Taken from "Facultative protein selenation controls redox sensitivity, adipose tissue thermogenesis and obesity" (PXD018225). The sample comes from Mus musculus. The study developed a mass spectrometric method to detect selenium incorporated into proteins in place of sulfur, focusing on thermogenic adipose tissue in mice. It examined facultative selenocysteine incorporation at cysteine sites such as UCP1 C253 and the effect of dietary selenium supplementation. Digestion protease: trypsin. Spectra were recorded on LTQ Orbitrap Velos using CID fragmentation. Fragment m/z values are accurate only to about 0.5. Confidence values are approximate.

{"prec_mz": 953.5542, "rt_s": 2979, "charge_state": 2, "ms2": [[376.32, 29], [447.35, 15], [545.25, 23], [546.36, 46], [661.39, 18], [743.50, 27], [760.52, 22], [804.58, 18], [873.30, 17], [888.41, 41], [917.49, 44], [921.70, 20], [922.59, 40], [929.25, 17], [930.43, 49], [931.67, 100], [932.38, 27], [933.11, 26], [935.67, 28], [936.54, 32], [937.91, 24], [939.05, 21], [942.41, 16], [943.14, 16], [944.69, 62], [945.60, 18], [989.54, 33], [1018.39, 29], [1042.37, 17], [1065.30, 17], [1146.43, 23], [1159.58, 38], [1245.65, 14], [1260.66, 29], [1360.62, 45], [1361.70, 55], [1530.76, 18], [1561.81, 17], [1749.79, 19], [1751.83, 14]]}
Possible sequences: {"[+229.1629]-DTVTTGLTGAVN[+0.9840]VAK[+229.1629]": "99%"}
PTMs: a TMT 6/10/11-plex tag on the N-terminus, deamidation on N12 and a TMT 6/10/11-plex tag on K15 | Elemental formula: C77[13C]8H146N18[15N]2O28 | Calculated mass: 1905.0825 Da | Precursor error: +6.0 ppm | Share of listed intensity explained: 55% | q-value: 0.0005 | Protein's organism: Mus musculus | Precursor neutral mass: 1905.094 Da
Fragment assignments: y1 at 376.32, y2 at 447.35, b3 at 545.25, y3 at 546.36, y4 at 661.39, y5-NH3 at 743.50, y5 at 760.52, b6 at 804.58, y7 at 888.41, b7 at 917.49, p-H2O 2+ at 944.69, y8 at 989.54, b8 at 1018.39, b10 at 1146.43, y10 at 1159.58, b11 at 1245.65, y11 at 1260.66, b12 at 1360.62, y12 at 1361.70, b14 at 1530.76, y14 at 1561.81